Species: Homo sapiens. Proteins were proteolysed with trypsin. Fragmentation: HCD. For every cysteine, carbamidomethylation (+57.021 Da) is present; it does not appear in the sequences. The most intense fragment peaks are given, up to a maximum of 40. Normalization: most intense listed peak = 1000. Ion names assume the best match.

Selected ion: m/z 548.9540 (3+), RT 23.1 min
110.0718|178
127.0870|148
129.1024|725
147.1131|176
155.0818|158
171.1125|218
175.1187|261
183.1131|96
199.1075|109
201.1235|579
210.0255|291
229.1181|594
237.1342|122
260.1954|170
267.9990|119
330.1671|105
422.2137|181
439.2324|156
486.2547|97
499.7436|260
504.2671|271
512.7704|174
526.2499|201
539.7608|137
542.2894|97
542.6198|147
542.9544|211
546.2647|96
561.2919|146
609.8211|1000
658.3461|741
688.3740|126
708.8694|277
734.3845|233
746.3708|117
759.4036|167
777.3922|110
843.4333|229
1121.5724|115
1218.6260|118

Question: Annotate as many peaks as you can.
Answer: 175.1187 = y1; 688.3740 = y6; 759.4036 = y7; 512.7704 = y9^2; 1121.5724 = y10; 561.2919 = y10^2; 1218.6260 = y11; 609.8211 = y11^2; 658.3461 = y12^2; 439.2324 = y12^3; 708.8694 = y13^2; 229.1181 = b2; 330.1671 = b3; 201.1235 = a2; 542.9544 = p-H2O^3; 171.1125 = TP-CO internal; 199.1075 = TP internal; 110.0718 = immonium H

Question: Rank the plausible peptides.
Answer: {"VETPPPHQAGTQLNR": "99%"}